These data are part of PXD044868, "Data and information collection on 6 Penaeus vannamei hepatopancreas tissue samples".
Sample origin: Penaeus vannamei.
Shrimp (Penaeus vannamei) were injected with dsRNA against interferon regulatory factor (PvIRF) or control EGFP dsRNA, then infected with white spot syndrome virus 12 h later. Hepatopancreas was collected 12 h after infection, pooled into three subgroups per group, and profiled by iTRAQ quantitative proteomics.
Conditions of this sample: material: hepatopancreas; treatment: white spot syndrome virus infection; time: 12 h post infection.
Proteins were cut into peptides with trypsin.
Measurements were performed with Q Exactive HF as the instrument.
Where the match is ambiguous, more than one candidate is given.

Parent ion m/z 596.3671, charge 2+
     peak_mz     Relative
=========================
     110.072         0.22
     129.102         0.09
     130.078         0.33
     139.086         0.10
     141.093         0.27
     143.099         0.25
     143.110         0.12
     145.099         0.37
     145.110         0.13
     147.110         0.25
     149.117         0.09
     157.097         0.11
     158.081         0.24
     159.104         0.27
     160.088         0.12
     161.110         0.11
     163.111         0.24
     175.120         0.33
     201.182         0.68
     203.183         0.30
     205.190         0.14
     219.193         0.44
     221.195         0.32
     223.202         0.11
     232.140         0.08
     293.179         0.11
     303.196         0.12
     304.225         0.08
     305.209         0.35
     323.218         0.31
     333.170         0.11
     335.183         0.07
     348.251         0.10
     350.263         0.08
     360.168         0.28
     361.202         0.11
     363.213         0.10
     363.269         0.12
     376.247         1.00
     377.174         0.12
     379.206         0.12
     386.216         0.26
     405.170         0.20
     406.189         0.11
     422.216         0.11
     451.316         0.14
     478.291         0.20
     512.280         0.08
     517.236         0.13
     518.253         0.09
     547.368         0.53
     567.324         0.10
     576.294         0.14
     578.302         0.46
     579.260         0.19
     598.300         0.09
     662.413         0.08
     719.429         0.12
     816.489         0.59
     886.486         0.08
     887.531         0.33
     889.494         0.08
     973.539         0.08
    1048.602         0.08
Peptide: (+304.21)-APGGPGK(+304.21)
Certainty: 0.95
Other possibilities: none close
Modified residues: an iTRAQ 8-plex tag on the N-terminus and an iTRAQ 8-plex tag on K7; Molecular formula: C39[13C]14H90N14[15N]2O14; Calculated monoisotopic mass: 1190.7233 Da; Share of listed intensity explained: 18%; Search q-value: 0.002; From protein: Uncharacterized protein (C7M84_018435, A0A3R7PET8); Position in protein: 56-62; Species: Penaeus vannamei; Stretches of unproven order: G4-G6
Annotated peaks: 376.247 = b1 | 816.489 = y6 | 305.209 = whole tag | 451.316 = y1 | 719.429 = y5 | 348.251 = a1 | 662.413 = y4